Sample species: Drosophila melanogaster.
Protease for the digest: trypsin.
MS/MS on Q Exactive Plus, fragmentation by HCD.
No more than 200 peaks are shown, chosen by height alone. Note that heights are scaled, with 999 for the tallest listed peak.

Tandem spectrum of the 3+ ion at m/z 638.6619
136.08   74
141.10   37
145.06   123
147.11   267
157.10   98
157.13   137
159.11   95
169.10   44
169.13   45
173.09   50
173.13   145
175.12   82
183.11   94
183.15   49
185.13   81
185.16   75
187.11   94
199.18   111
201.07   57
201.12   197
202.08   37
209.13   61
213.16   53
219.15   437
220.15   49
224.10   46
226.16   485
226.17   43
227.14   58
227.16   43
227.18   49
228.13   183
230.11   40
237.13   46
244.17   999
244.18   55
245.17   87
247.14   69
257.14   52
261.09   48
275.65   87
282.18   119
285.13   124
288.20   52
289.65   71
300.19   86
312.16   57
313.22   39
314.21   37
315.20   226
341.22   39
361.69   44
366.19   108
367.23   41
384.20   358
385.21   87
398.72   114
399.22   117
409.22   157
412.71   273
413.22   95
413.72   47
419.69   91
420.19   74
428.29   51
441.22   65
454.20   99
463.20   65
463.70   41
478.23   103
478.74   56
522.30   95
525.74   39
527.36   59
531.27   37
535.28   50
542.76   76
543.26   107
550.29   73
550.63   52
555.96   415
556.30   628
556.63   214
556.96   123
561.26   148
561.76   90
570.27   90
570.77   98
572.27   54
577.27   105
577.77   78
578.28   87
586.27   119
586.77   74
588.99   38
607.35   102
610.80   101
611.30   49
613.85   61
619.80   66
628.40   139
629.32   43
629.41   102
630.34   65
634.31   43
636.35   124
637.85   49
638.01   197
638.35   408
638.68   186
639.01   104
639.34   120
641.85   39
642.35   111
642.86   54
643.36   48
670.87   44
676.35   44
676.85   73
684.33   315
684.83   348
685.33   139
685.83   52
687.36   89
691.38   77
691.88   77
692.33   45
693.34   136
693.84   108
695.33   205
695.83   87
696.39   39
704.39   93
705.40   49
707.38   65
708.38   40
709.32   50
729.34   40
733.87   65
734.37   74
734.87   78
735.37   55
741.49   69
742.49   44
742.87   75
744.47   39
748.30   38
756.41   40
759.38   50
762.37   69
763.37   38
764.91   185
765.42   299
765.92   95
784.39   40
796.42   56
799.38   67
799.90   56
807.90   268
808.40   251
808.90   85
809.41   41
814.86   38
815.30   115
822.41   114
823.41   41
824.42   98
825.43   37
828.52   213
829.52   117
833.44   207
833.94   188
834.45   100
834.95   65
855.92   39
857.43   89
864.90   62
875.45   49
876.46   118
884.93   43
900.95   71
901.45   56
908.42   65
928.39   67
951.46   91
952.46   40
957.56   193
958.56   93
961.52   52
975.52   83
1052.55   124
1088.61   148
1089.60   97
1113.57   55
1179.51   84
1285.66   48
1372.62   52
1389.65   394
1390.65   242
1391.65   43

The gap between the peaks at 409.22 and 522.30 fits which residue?
Here the gap is 113.08, a match for leucine or isoleucine (L/I) with its residue mass of 113.08.

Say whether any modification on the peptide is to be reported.
Yes, record N-ethylmaleimide on C8.

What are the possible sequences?
ISVPKPIC(nem)EDANLYAR - secure, 99%

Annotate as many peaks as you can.
immonium Y (136.08), a2 (173.13), y1 (175.12), b2-H2O (183.11), b2 (201.12), b3-H2O (282.18), b3 (300.19), y3 (409.22), y4 (522.30), y5 (636.35), y11(2+) (695.33), y11(2+)+i (695.83), y6 (707.38), y6+i (708.38), y12(2+) (759.38), y13-NH3(2+) (799.38), y13(2+) (807.90), y13(2+)+i (808.40), y13(2+)+2i (808.90), y13(2+)+3i (809.41), y7 (822.41), y7+i (823.41), y14(2+) (857.43), y15(2+) (900.95), y15(2+)+i (901.45), y8 (951.46), y8+i (952.46), y9 (1179.51), y11-NH3 (1372.62), y11 (1389.65), y11+i (1390.65), y11+2i (1391.65)
Probable second peptide in the scan: FVHFVGHMESITVLAPK (3+), giving y1 (147.11), y2 (244.17), b2 (247.14), y3 (315.20), b3 (384.20), y4 (428.29), y5 (527.36), b4 (531.27), y6 (628.40), b5 (630.34), b6 (687.36), y7 (741.49), b7 (824.42), y8 (828.52), y9 (957.56)